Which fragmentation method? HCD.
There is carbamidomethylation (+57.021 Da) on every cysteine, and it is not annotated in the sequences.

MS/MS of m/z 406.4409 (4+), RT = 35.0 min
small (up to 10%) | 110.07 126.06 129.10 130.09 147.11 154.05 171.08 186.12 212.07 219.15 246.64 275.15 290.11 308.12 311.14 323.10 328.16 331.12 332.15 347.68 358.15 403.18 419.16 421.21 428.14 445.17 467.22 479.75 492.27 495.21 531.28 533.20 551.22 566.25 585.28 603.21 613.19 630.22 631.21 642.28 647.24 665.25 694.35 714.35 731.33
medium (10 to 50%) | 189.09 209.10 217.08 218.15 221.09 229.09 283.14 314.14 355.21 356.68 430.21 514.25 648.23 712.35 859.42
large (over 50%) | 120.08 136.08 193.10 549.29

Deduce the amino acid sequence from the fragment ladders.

The 4+ precursor at m/z 406.4409 corresponds to a neutral mass of 1621.734 Da.

y ladder from the C-terminus, baseline water + proton = 19.018:
y1 147.11: +128.09 = K
y2 218.15: +71.04 = A
y3 355.21: +137.06 = H
y4 492.27: +137.06 = H
y5 549.29: +57.02 = G
y6 712.35: +163.06 = Y
y7 859.42: +147.07 = F
Gap between the last y ion and the whole peptide (MH+): 763.32 = an open gap

b fragments, read from the N-terminus, starting with one proton (1.007):
b2 221.09: +220.08 = tentatively G + Y, order unknown
b3 308.12: +87.03 = S
b5 551.22: +243.10 = tentatively D + Q, or E + N, or G + W, order unknown
b6 665.25: +114.03 = N

Joining the ladders at b 665.25 and y 859.42: 99.08 = V

Putting the steps together: {220.08}S{243.10}NVFYGHHAK. This is not a full sequence.

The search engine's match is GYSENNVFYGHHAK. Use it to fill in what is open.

220.08 = GY (calculated 220.085)
243.10 = EN (calculated 243.086)
The whole peptide comes to 1621.727 Da, against 1621.734 measured.

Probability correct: 0.99
Ion assignments: 147.11 is y1 | 218.15 is y2 | 355.21 is y3 | 492.27 is y4 | 246.64 is y4 2+ | 549.29 is y5 | 275.15 is y5 2+ | 712.35 is y6 | 356.68 is y6 2+ | 859.42 is y7 | 430.21 is y7 2+ | 479.75 is y8 2+ | 221.09 is b2 | 308.12 is b3 | 551.22 is b5 | 665.25 is b6 | 129.10 is y1-H2O | 130.09 is y1-NH3 | 585.28 is y10-NH3 2+ | 290.11 is b3-H2O | 419.16 is b4-H2O | 533.20 is b5-H2O | 647.24 is b6-H2O | 648.23 is b6-NH3 | 193.10 is a2 | 189.09 is internal SE-CO | 209.10 is internal HA | 217.08 is internal SE | 229.09 is internal NN | 283.14 is internal FY-CO | 311.14 is internal FY | 328.16 is internal NNV | 331.12 is internal SEN | 332.15 is internal GHH | 358.15 is internal YGH | 403.18 is internal GHHA | 445.17 is internal SENN | 495.21 is internal YGHH | 110.07 is imm(H) | 120.08 is imm(F) | 136.08 is imm(Y)